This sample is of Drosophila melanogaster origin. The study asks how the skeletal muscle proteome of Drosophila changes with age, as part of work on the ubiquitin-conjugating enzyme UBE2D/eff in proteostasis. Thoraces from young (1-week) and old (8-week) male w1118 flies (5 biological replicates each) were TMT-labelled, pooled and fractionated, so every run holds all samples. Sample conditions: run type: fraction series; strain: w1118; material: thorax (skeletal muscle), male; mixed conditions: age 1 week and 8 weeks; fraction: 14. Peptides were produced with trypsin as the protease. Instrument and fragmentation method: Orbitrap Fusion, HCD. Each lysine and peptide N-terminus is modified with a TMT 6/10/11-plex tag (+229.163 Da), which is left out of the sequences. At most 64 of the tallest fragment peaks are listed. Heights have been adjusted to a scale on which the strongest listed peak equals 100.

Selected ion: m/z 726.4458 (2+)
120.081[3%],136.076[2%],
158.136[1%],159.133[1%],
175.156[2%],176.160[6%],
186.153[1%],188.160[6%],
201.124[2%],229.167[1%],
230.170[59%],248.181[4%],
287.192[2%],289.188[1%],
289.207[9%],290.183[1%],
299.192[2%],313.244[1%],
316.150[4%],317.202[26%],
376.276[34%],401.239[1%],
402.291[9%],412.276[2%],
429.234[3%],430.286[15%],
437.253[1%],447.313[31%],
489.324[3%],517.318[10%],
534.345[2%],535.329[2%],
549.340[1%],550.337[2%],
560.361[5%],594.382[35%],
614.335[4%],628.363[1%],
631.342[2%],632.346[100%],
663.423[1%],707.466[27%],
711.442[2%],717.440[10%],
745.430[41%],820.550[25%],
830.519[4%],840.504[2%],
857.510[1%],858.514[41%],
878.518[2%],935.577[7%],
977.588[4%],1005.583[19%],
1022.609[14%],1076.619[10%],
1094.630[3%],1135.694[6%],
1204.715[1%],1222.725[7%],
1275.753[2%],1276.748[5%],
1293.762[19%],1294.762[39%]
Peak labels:
376.276 → y1
447.313 → y2
594.382 → y3
707.466 → y4
820.550 → y5
935.577 → y6
1022.609 → y7
1135.694 → y8
317.202 → b1
430.286 → b2
517.318 → b3
632.346 → b4
745.430 → b5
858.514 → b6
1005.583 → b7
1076.619 → b8
412.276 → b2-H2O
614.335 → b4-H2O
840.504 → b6-H2O
289.207 → a1
402.291 → a2
489.324 → a3
830.519 → a6
977.588 → a7
717.440 → p-H2O++
201.124 → int(LS)
316.150 → int(LSD)
429.234 → int(LSDI)
120.081 → immonium F
230.170 → tag ion
Candidates:
#1 SLSDILFAK | very high, 99%
Modifications: only the fixed ones; Elemental formula: C62[13C]8H116N12[15N]2O18; Monoisotopic mass: 1450.8801 Da; Precursor error: -2.1 ppm; Matched intensity: 81%; Bond coverage: 8 of 8; Observed mass: 1450.877 Da